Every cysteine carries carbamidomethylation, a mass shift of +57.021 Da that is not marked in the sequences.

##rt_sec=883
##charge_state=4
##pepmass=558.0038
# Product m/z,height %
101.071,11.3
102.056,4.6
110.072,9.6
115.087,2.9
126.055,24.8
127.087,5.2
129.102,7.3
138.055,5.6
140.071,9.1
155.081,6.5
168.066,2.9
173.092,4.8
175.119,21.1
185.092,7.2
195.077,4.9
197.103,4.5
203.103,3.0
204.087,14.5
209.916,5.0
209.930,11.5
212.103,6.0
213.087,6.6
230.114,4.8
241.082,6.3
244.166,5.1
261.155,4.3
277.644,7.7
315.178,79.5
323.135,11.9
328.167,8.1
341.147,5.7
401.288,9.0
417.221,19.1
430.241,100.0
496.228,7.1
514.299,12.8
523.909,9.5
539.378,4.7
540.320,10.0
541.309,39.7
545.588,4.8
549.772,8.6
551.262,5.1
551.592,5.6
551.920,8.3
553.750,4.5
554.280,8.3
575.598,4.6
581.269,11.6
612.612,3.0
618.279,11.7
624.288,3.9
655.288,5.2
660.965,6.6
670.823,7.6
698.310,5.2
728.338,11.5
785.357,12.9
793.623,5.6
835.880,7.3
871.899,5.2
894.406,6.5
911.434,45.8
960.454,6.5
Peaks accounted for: 175.119 y1 +R; 417.221 y4 +GQG; 554.280 y5 +H; 277.644 y5(2+); 328.167 y6(2+) +T; 549.772 y10(2+); 670.823 y12(2+) +QN; 728.338 y13(2+) +D; 785.357 y14(2+) +N; 523.909 y14(3+); 835.880 y15(2+) +T; 581.269 y16(3+) +A; 624.288 y17(3+) +E; 230.114 b2 +QT; 212.103 b2-H2O; 213.087 b2-NH3; 341.147 b3-H2O; 101.071 a1; 553.750 parent-NH3(4+); 315.178 internal RGT; 102.056 immonium E; 110.072 immonium H
Candidates, best first:
#1 QTQ(+0.98)EATNDQNRGTETHGQGR, medium
#2 QTQEATNDQNRGTETHGQGR via the M+1 peak, very low
#3 Q(+0.98)TQEATNDQNRGTETHGQGR, very low
From protein: Cornulin (CRNN, Q9UBG3)
Location: 256-275
Protein's organism: Homo sapiens
Neutral mass: 2227.986 Da

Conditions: The biological material was derived from Homo sapiens. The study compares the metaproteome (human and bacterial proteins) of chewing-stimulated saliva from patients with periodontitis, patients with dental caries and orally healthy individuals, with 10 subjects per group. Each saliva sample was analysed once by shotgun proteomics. Sample conditions: material: stimulated saliva; extract: LysC and trypsin digest; method: nano-LC C18 reversed phase, Q Exactive HF, top12 DDA HCD. The protease used was trypsin. For these spectra the fragmentation method was HCD.